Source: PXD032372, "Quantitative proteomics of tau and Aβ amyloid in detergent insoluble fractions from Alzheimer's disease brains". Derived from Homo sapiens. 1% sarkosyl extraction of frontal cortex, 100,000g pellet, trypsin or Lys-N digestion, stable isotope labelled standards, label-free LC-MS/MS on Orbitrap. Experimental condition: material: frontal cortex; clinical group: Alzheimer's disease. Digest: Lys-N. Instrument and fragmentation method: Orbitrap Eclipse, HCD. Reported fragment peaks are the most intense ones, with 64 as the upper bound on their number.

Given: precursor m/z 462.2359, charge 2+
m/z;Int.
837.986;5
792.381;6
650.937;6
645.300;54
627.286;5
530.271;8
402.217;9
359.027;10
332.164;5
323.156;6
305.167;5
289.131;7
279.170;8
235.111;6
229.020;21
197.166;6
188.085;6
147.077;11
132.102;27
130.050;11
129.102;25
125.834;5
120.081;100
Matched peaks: y1 +L at 132.102, y2 +F at 279.170, b2 +KC(+57.02) at 289.131, b3 +I at 402.217, b4 +Q at 530.271, b5 +D at 645.300, b5++ at 323.156, b6 +F at 792.381, b5-H2O at 627.286, immonium F at 120.081
Peptide candidates: {"KC(+57.02)IQDFL": "99%"}
Formula: C41H66N10O12S
Theoretical neutral mass: 922.4582 Da
Intensity explained: 66%
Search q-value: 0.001
Source protein: BTB/POZ domain-containing protein KCTD16 (KCTD16, Q68DU8)
Location: 397-403
Organism: Homo sapiens
Observed mass: 922.457 Da